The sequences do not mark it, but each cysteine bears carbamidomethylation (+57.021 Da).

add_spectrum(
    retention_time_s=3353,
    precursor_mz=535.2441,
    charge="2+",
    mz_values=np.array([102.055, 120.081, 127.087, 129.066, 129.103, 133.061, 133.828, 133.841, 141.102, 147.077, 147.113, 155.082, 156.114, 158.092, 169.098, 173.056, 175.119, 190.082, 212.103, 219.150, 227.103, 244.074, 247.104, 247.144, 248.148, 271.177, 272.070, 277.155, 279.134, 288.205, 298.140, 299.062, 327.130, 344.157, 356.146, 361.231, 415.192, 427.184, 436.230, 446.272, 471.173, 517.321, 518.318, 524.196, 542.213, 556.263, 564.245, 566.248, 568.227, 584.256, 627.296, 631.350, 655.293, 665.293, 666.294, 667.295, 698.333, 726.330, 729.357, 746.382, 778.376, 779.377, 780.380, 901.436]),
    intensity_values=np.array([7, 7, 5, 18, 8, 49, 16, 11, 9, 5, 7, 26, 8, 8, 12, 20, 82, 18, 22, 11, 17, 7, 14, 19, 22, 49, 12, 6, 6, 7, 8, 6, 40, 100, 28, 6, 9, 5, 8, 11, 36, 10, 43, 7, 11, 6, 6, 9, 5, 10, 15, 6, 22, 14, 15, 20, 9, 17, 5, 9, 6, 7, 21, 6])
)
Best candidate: APEEDLAPGGN [firm, 99%]
Modified residues: none
Chemical formula: C44H68N12O19
Monoisotopic mass: 1068.4724 Da
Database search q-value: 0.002
Source protein: Delta(14)-sterol reductase LBR (LBR, P23913)
Residues: 343-353
Protein's organism: Gallus gallus
Measured neutral mass: 1068.474 Da
Cleavage: one end was not made by the enzyme
Identified fragments: 102.055 (immonium E) | 133.061 (y1) | 141.102 (a2) | 169.098 (b2) | 173.056 (y2-NH3) | 190.082 (y2) | 212.103 (internal PGG) | 247.104 (y3) | 298.140 (b3) | 327.130 (y4-NH3) | 344.157 (y4) | 356.146 (internal PEE) | 415.192 (y5) | 427.184 (b4) | 471.173 (internal PEED) | 524.196 (b5-H2O) | 542.213 (b5) | 584.256 (internal PEEDL) | 627.296 (a6) | 655.293 (b6) | 698.333 (a7) | 726.330 (b7)

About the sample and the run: Experimental condition: organism: Gallus gallus; fraction: high-pH fraction 7. Digestion enzyme: trypsin. Acquired on Q Exactive with HCD.